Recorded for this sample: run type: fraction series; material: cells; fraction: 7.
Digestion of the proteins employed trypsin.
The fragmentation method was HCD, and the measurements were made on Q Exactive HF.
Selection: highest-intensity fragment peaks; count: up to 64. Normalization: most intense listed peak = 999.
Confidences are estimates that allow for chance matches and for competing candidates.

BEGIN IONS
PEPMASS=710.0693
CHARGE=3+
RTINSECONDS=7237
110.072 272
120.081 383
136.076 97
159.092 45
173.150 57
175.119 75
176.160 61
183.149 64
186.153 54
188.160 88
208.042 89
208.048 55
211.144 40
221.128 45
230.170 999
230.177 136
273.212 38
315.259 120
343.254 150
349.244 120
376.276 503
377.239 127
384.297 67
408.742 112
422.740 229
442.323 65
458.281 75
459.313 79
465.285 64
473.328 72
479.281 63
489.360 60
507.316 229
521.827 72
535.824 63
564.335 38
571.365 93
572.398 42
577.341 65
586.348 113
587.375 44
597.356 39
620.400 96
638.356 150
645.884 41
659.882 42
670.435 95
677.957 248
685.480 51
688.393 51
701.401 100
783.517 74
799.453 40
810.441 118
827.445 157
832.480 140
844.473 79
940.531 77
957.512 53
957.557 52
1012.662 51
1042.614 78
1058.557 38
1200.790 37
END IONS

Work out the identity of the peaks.
y1 = 376.276, y2 = 507.316, y3 = 638.356, y5 = 810.441, y6 = 957.512, y7 = 1058.557, b1 = 343.254, b2 = 458.281, b5 = 844.473, b5(2+) = 422.740, b6 = 957.557, b6(2+) = 479.281, b7(2+) = 535.824, b8(2+) = 586.348, b9(2+) = 659.882, b3-17 = 597.356, b5-17 = 827.445, b6-17 = 940.531, b8-18(2+) = 577.341, b10-18(2+) = 701.401, a1 = 315.259, Imm-F = 120.081, whole tag = 230.170

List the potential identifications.
(+229.16)-LDRTEIITFTAMMK(+229.16) (99%)

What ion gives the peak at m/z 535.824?
m/z 535.824 is due to b7(2+), that is, the first 7 residues (LDRTEII), charge 2+.

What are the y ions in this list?
y1, y2, y3, y5, y6 and y7.

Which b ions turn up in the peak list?
b1, b2, b5, b6, b7, b8 and b9.

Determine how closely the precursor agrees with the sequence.
The calculated m/z equals 710.0685; accordingly, the error equals +1.1 ppm.